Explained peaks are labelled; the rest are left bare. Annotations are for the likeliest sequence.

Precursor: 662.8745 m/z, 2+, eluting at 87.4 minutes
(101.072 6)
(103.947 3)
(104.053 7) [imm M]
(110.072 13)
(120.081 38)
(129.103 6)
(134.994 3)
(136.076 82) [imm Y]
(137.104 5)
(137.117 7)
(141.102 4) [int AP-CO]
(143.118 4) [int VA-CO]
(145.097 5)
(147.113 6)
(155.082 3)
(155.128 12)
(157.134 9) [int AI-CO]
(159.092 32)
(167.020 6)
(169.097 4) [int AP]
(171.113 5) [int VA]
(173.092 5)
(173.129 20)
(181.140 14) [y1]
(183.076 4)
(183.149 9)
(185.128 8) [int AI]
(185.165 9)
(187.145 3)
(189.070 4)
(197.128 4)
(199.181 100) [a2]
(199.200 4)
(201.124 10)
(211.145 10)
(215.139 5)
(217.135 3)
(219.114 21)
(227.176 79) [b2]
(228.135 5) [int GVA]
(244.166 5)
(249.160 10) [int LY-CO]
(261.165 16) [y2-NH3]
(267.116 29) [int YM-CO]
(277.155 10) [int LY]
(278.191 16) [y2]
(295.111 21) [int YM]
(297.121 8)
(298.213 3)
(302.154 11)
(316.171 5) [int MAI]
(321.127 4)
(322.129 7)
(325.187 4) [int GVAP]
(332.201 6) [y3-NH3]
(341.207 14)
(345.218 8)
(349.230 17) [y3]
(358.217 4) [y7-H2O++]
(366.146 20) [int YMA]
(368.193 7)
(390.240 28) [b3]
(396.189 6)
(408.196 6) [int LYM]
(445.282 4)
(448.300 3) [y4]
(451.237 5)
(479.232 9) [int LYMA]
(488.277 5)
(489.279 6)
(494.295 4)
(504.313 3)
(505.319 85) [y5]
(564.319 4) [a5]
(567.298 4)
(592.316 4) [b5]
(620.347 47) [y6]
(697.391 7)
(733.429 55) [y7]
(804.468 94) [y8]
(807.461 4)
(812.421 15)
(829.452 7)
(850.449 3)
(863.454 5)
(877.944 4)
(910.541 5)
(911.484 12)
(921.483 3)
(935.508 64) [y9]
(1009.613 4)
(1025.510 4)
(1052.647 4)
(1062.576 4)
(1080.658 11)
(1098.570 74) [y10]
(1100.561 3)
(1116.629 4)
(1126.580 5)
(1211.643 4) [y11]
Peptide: LLYMAIDGVAPR[+6.0201]
Est. probability: 0.99
Theoretical neutral mass: 1323.7316 Da; Precursor mass error: +2.1 ppm; Matched intensity: 67%; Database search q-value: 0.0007; Order taken from the database: none

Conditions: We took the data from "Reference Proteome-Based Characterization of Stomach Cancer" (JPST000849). Taxonomy: Homo sapiens. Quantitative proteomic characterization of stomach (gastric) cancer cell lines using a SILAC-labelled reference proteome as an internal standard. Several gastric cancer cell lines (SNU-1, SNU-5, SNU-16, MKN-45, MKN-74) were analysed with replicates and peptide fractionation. Experimental condition: strain: SNU-1; material: cells; health: stomach cancer; fraction: fraction 7. Proteins were subjected to digestion with trypsin. These are HCD spectra acquired on Q Exactive.